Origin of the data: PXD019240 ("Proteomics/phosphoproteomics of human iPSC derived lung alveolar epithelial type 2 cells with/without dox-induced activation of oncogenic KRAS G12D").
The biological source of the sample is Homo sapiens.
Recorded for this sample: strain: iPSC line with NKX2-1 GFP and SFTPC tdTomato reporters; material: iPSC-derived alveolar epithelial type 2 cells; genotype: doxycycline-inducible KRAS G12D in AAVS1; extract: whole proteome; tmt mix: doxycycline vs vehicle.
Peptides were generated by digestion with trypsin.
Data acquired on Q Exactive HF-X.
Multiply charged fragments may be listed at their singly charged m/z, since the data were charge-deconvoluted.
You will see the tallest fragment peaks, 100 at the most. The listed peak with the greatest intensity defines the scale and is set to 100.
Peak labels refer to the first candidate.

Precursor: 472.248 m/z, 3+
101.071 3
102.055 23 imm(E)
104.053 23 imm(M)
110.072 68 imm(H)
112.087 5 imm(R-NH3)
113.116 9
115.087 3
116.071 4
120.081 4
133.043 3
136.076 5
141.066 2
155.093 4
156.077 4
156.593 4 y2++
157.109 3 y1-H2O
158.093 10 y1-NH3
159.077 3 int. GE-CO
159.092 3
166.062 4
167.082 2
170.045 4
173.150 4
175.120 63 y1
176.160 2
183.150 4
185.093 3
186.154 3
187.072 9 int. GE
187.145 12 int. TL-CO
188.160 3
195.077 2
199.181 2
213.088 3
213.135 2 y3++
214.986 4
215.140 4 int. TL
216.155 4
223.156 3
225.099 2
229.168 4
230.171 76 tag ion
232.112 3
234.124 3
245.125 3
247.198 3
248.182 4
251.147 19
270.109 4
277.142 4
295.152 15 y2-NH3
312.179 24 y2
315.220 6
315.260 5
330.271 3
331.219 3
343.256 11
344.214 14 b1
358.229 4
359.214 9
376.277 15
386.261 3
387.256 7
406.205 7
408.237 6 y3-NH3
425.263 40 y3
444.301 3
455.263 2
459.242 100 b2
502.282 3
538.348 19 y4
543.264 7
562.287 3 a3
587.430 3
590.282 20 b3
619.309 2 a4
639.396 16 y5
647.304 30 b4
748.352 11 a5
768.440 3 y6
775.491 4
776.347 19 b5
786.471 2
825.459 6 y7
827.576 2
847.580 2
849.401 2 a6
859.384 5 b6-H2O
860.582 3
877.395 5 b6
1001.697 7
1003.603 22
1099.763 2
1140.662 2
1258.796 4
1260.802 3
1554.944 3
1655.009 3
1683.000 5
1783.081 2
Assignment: (+229.16)-NDMGETLLHR
Assignment confidence: high
Modified residues: a TMT 6/10/11-plex tag on the N-terminus; Formula: C56[13C]4H100N17[15N]O19S; Calculated mass: 1413.7237 Da; Explained intensity: 68%; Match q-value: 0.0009; Neutral mass: 1413.722 Da; Order not fixed by the main ion series: none